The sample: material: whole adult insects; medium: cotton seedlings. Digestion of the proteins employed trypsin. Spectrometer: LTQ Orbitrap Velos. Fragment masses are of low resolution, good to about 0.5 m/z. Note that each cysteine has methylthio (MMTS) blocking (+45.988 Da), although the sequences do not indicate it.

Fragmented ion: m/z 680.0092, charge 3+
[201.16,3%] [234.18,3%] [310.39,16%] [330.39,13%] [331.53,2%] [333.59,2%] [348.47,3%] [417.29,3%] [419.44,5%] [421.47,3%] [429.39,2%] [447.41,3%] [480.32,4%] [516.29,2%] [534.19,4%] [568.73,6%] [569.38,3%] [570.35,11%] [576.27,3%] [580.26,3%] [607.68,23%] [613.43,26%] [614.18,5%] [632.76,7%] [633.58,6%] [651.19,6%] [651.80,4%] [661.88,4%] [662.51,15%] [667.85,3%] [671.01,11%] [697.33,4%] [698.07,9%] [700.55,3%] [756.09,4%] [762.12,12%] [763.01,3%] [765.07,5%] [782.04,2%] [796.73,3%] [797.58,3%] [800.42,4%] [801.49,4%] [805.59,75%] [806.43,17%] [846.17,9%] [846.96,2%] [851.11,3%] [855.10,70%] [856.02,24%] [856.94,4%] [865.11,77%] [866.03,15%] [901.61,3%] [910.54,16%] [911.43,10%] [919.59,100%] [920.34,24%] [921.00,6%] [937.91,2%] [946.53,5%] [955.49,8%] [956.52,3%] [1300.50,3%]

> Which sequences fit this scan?
SLEVSEEKANQRVEEYK
Assignment confidence: 0.99

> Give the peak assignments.
310.39 is y2, 568.73 is y9(2+), 632.76 is y10(2+), 697.33 is y11(2+), 762.12 is y12(2+), 805.59 is y13(2+), 855.10 is y14(2+), 570.35 is y14(3+), 919.59 is y15(2+), 613.43 is y15(3+), 201.16 is b2, 330.39 is b3, 429.39 is b4, 516.29 is b5, 800.42 is b14(2+), 865.11 is b15(2+), 946.53 is b16(2+), 846.17 is y14-H2O(2+), 910.54 is y15-H2O(2+), 955.49 is b9-H2O, 956.52 is b9-H2O+i

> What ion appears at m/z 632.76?
The ion at m/z 632.76 is y10(2+), corresponding to the last 10 residues (KANQRVEEYK), charge 2+.

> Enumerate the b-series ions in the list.
b2, b3, b4, b5, b14, b15 and b16.

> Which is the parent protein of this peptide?
Tropomyosin (BEMITA_LOCUS3839, A0A9P0F0H2), residues 206 to 222; number of other genes with the same peptide: 1.